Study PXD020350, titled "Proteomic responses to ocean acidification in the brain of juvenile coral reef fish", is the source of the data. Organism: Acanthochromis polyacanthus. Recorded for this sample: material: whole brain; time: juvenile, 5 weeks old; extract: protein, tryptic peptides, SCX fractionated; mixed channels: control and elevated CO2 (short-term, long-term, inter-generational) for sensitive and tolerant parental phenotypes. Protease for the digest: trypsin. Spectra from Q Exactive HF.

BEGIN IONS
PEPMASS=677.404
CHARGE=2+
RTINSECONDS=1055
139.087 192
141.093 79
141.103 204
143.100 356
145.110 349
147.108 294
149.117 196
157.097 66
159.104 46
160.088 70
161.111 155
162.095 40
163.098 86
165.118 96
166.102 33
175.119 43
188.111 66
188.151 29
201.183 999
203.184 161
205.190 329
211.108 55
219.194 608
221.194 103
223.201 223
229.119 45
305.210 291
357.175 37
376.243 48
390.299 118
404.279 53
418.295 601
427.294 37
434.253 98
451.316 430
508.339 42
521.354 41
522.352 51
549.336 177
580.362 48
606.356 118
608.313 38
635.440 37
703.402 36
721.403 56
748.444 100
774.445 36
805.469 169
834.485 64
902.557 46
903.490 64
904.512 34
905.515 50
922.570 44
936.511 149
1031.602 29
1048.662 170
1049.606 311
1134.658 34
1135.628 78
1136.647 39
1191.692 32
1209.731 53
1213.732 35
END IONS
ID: (itraq8)-LMGPAEK(itraq8) - 0.99
Modifications: an iTRAQ 8-plex tag on the N-terminus and an iTRAQ 8-plex tag on K7
Chemical formula: C46[13C]14H104N14[15N]2O16S
Calculated monoisotopic mass: 1352.7947 Da
Explained intensity: 27%
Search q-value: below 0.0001
From protein: Solute carrier family 17 member 6b (A0A3Q1F0K8)
Precursor neutral mass: 1352.793 Da
Order not fixed by the main ion series: none
Peak annotations:
305.21 tag ion
390.30 a1
418.30 b1
451.32 y1
549.34 b2
580.36 y2
606.36 b3
703.40 b4
748.44 y4
774.45 b5
805.47 y5
903.49 b6
936.51 y6